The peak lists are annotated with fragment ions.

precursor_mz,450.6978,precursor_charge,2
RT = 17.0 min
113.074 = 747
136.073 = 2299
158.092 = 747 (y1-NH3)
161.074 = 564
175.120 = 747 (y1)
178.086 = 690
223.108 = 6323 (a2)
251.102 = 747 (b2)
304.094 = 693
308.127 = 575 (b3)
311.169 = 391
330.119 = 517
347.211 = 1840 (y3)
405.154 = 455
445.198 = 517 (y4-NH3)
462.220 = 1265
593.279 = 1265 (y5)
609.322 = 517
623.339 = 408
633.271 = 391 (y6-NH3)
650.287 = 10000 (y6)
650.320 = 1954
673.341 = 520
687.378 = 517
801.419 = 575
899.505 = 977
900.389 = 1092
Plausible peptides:
* SYGMDTAR	90%
PTMs: none | Formula: C36H57N11O14S | Monoisotopic mass: 899.3807 Da | Error: +0.4 ppm | Matched intensity: 62% | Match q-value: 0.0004 | Protein: Gamma-glutamylputrescine oxidoreductase (puuB, P37906) | Residues: 87-94 | Species: Escherichia coli | Residues whose order the peaks leave open: S1-Y2, M4-D5, T6-A7

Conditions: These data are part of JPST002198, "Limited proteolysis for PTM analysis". Enzymatic digestion was performed using trypsin. Spectrometer: TripleTOF 5600.